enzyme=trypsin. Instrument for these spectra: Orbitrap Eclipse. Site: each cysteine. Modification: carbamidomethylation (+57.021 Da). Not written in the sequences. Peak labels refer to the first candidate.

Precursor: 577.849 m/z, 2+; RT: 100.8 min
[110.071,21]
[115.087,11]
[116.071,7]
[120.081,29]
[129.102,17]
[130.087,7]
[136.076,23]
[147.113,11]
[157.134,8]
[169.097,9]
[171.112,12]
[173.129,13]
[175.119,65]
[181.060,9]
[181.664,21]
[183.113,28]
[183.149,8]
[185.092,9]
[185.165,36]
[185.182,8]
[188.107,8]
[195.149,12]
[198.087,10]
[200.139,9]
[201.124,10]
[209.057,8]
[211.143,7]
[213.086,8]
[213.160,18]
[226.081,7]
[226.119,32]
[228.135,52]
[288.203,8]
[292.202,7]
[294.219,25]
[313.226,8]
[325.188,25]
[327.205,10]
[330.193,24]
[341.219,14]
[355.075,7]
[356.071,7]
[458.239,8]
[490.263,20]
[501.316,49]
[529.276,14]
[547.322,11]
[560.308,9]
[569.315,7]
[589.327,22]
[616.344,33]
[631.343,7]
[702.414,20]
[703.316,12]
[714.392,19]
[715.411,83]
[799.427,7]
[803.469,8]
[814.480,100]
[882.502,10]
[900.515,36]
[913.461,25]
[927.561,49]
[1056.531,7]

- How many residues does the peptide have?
  Length: 11 residues.

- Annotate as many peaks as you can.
  y1 at 175.12; y2 at 288.20; y4 at 501.32; y5 at 616.34; y6 at 715.41; y7 at 814.48; y8 at 927.56; b3 at 228.14; b4 at 341.22; a3 at 200.14; a4 at 313.23; internal NVI at 327.21

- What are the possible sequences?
  GAVIVVDNVIR
Match confidence: near certain

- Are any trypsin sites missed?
  None present.

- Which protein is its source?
  Catechol O-methyltransferase (Rv0187, O07431), residues 159 to 169.

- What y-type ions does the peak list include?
  y1, y2, y4, y5, y6, y7 and y8.